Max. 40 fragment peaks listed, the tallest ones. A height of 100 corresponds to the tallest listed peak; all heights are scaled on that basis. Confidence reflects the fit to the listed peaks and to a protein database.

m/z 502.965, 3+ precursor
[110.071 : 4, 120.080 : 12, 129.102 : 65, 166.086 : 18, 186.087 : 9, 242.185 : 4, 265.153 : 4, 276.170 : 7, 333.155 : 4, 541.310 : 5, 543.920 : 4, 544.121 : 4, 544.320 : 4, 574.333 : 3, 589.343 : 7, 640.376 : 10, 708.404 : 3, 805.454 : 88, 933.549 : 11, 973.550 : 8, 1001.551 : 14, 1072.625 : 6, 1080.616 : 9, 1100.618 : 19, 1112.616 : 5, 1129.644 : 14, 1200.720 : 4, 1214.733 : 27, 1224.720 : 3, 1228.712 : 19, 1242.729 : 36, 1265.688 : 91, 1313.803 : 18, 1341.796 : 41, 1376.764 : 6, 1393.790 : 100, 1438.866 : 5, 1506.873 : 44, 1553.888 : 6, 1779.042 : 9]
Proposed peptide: LKGQFKPSRSIVF (confidence 99%)
Mods: none
Elemental formula: C71H115N19O17
Theoretical neutral mass: 1505.8718 Da
Share of listed intensity explained: 76%
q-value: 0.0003
Source protein: Transferrin receptor protein 1 (TFRC, A0AAA9U1C1)
Position in protein: 484-496
Taxon: Bos taurus
Neutral mass: 1505.873 Da
Order not shown by the fragments: G3-Q4, S8-S10
Assignments:
  1393.790 y12
  1265.688 y11
  805.454 y7
  1506.873 precursor
  1341.796 b12
  1242.729 b11
  1214.733 a11
  1313.803 a12
  166.086 y1
  1129.644 b10
  120.080 imm F
  933.549 y8
  640.376 int(PSRSIV)
  1080.616 y9
  186.087 int(GQ)
  276.170 int(FK)
  1376.764 y12-NH3
  1112.616 b10-NH3
  541.310 int(PSRSI)
  333.155 int(GQF)
  242.185 b2
  265.153 y2
  708.404 y6
  574.333 b5
  1224.720 b11-H2O

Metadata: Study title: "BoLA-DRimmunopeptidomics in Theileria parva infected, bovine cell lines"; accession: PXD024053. Sample from Bos taurus. Peptides analyzed as is, no protease digest.